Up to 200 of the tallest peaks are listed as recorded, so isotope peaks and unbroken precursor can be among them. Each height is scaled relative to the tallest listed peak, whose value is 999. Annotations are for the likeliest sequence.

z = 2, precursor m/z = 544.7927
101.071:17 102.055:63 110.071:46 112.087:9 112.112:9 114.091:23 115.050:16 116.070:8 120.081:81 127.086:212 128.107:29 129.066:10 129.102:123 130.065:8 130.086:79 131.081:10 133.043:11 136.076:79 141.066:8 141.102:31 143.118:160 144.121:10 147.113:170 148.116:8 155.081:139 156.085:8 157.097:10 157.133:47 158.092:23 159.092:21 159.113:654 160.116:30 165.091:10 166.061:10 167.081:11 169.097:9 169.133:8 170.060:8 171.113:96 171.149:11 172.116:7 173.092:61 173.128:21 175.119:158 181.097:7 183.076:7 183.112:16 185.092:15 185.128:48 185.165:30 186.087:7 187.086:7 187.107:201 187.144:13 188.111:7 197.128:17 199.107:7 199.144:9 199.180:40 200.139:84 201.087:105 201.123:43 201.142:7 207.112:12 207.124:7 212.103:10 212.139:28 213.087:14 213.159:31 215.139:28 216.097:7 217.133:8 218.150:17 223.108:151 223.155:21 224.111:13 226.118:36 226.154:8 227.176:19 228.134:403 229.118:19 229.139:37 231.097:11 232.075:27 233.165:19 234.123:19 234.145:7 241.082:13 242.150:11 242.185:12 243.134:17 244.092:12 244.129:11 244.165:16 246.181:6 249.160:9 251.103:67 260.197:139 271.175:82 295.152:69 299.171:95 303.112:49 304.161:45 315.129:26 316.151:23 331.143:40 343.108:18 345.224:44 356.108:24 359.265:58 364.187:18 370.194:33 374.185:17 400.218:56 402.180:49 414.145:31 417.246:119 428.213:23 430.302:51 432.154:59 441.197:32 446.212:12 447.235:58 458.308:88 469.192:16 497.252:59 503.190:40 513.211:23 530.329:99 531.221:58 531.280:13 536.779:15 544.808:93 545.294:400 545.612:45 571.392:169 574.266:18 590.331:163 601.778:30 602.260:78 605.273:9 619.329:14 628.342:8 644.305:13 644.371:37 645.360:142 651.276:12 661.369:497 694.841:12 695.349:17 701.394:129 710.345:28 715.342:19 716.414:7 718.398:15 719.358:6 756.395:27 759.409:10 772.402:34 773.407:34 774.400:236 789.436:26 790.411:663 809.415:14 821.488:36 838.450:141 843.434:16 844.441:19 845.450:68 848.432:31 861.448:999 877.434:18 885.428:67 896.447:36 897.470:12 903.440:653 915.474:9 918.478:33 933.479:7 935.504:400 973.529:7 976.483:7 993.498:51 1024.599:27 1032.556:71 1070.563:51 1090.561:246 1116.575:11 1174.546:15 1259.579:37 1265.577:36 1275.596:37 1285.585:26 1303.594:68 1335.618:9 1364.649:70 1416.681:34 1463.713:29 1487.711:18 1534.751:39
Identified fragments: 147.113 y1+, 260.197 y2+, 359.265 y3+, 430.302 y4+, 590.331 y5+, 661.369 y6+, 790.411 y7+, 861.448 y8+, 115.050 b2+, 228.134 b3+, 299.171 b4+, 428.213 b5+, 129.102 y1-H2O+, 130.086 y1-NH3+, 242.185 y2-H2O+, 772.402 y7-H2O+, 843.434 y8-H2O+, 200.139 a3+, 271.175 a4+, 400.218 a5+, 242.150 int(GIA), 303.112 int(AC(cam)A), 331.143 int(C(cam)AV), 402.180 int(AC(cam)AV), 432.154 int(AEAC(cam)), 102.055 E immonium, 133.043 C(cam) immonium, 148.116 y1+ isotope, 201.142 a3+ isotope, 229.139 b3+ isotope, 773.407 y7-H2O+ isotope
Sequence: GGIAEAC(cam)AVLK
Confidence: secure
Elemental formula: C46H81N13O15S
Calculated mass: 1087.5696 Da
Mass error: +1.2 ppm
Intensity explained: 33%
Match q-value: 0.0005

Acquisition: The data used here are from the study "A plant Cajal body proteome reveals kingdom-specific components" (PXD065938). Origin (species): Nicotiana benthamiana. Recorded for this sample: material: leaf nuclear fractions and isolated Cajal bodies; extract: fluorescence-activated sorted nuclei and particles, crosslink reversed; method: label-free, Orbitrap Exploris 480, top20 HCD; pooled peak list. Protease used: trypsin. Charge deconvolution was applied to those fragments whose charge was readable.